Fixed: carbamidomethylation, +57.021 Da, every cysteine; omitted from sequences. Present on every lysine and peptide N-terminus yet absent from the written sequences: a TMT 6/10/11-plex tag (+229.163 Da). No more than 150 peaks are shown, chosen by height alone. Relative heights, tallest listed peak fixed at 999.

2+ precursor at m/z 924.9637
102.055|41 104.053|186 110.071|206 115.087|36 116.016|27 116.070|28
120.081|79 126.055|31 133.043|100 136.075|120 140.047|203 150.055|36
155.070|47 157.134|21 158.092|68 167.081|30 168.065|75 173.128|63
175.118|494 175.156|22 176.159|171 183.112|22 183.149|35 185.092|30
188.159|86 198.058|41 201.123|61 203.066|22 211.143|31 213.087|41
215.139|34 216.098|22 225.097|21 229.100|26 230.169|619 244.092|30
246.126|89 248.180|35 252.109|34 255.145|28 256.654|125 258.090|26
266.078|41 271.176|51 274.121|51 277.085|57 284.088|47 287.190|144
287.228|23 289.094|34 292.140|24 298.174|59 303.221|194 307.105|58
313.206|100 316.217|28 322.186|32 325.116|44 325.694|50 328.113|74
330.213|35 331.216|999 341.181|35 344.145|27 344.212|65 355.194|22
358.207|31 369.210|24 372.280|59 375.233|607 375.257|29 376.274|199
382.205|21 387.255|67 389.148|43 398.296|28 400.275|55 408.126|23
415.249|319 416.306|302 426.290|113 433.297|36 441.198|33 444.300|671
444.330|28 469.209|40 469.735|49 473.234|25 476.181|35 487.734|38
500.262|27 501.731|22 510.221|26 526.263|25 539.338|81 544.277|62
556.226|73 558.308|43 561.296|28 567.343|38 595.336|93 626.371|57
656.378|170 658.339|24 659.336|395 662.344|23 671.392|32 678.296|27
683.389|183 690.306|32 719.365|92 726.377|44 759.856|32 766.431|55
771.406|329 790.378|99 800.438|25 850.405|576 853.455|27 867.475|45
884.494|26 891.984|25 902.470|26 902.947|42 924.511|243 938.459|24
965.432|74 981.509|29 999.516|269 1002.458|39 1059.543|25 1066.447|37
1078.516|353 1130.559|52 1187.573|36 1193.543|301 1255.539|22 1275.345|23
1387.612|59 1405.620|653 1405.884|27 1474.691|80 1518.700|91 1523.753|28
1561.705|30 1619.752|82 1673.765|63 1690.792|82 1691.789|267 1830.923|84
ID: TIPDDIDMGTADSLR
How sure: confident
Formula: C74[13C]4H130N19[15N]O29S
Explained intensity: 55%
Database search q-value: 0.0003
Protein: Translation initiation factor eIF2B subunit gamma (NEMVEDRAFT_v1g106663, A7S6S6)
Protein positions: 82-96
Species: Nematostella vectensis
Precursor neutral mass: 1847.913 Da
Labelled peaks:
ion	m/z
y1	175.118
y3	375.233
y5	561.296
y6	662.344
y7	719.365
y8	850.405
y9	965.432
y10	1078.516
y11	1193.543
y13	1405.620
y14	1518.700
y14^2	759.856
b1	331.216
b2	444.300
b4	656.378
b5	771.406
b6	884.494
b7	999.516
b8	1130.559
b9	1187.573
b12	1474.691
y1-NH3	158.092
y2-NH3	271.176
y3-NH3	358.207
y4-NH3	473.234
y13-H2O	1387.612
b2-H2O	426.290
b7-H2O	981.509
a1	303.221
a2	416.306
int SL-CO	173.128
int SL-H2O	183.112
int IP-CO	183.149
int PD-CO	185.092
int SL	201.123
int DS	203.066
int IP	211.143
int PD	213.087
int PDD	328.113
int DDI	344.145
int IPDD	441.198
int PDDID	556.226
imm. M	104.053
intact tag	230.169

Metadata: The material is from Nematostella vectensis. Experimental condition: material: decellularized mesoglea (extracellular matrix). For digestion, trypsin was used. Acquired on Q Exactive.